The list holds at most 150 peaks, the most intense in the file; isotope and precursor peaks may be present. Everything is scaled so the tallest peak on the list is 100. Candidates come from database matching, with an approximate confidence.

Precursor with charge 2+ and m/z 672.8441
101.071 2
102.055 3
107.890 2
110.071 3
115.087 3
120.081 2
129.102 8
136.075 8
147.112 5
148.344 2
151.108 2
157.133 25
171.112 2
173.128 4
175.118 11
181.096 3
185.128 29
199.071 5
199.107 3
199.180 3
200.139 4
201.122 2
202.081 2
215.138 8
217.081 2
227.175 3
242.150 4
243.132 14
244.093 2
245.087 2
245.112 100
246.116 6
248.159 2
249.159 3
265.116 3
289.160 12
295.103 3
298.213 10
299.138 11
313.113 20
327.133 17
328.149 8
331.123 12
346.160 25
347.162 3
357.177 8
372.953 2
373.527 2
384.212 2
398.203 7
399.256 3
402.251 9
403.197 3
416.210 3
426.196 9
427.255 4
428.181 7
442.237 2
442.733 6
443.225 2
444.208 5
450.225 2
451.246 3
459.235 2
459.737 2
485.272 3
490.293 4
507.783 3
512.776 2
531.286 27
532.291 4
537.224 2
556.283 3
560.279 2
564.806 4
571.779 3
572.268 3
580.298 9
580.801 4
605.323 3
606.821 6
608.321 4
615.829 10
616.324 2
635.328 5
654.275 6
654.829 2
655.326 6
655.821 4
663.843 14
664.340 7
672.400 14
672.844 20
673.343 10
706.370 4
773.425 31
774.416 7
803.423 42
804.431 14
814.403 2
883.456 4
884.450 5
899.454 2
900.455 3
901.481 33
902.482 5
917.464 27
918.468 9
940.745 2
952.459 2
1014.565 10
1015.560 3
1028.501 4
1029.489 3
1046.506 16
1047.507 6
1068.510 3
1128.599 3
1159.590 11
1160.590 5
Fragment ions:
ion	m/z
y1	175.118
y2	289.160
y3	402.251
y4	531.286
y5	773.425
y6	901.481
y6^2+	451.246
y7	1014.565
y7^2+	507.783
y8	1128.599
y8^2+	564.806
y9^2+	608.321
b2	217.081
b3	331.123
b4	444.208
b5	572.268
b6	814.403
y6-17	884.450
y6-18^2+	442.237
y6-17^2+	442.733
b2-18	199.071
b3-18	313.113
b4-18	426.196
a1	102.055
a4	416.210
parent-18^2+	663.843
parent^2+	672.844
int(ELN)	357.177
int(SNLQ)	443.225
int(K(gg)EL)	485.272
imm Q	101.071
y4 isotope	532.291
parent-18^2+ isotope	664.340
parent^2+ isotope	673.343
y6 isotope	902.482
y7 isotope	1015.560
Candidates:
#1 ESNLQK(gg)ELNR - 99%
Modified residues: a diglycine remnant of ubiquitin on K6
Chemical formula: C54H93N19O21
Theoretical neutral mass: 1343.6793 Da
Explained intensity: 33%
Neutral mass: 1343.674 Da
Order not fixed by the main ion series: none

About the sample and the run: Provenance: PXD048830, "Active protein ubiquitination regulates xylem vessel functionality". This one is from Arabidopsis thaliana. Conditions of this sample: material: seedling; treatment: dexamethasone (DEX); dose: 10 uM; time: 6 h; medium: Murashige and Skoog medium; extract: ubiquitin remnant (K-ε-GG) peptide immunoprecipitation. Proteins were proteolysed with trypsin. Spectra were acquired by HCD fragmentation; the instrument was Q Exactive Plus.